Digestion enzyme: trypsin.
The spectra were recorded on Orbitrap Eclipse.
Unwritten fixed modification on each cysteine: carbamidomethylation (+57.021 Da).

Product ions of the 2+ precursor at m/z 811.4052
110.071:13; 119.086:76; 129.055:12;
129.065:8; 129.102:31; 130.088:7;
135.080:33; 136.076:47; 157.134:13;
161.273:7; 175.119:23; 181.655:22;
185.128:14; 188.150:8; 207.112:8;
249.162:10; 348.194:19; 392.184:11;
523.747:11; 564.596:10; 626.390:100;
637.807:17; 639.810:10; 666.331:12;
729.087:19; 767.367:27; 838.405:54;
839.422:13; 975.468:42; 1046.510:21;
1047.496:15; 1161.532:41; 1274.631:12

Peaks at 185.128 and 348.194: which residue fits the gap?
They sit 163.066 apart, and that matches tyrosine (Y) (residue mass 163.063).

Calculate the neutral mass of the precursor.
Multiplying (m/z − 1.00728) by 2 gives a neutral mass of 1620.796 Da.

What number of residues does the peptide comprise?
A total of 14 residues.

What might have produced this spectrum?
LAYLDAHATSQFER (prob. 99%)

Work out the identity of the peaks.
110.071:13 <immonium H>; 119.086:76 <?>; 129.055:12 <?>;
129.065:8 <?>; 129.102:31 <?>; 130.088:7 <?>;
135.080:33 <?>; 136.076:47 <immonium Y>; 157.134:13 <a2>;
161.273:7 <?>; 175.119:23 <y1>; 181.655:22 <?>;
185.128:14 <b2>; 188.150:8 <?>; 207.112:8 <?>;
249.162:10 <?>; 348.194:19 <b3>; 392.184:11 <int. YLD>;
523.747:11 <y9^2>; 564.596:10 <?>; 626.390:100 <?>;
637.807:17 <y11^2>; 639.810:10 <?>; 666.331:12 <y5>;
729.087:19 <?>; 767.367:27 <y6>; 838.405:54 <y7>;
839.422:13 <?>; 975.468:42 <y8>; 1046.510:21 <y9>;
1047.496:15 <?>; 1161.532:41 <y10>; 1274.631:12 <y11>

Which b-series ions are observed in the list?
b2 and b3.

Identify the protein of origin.
Secreted protein (Rv3572, I6X7P2), residues 91 to 104.

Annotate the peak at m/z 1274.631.
m/z 1274.631 is assigned as y11, that is, the last 11 residues (LDAHATSQFER), charge 1+.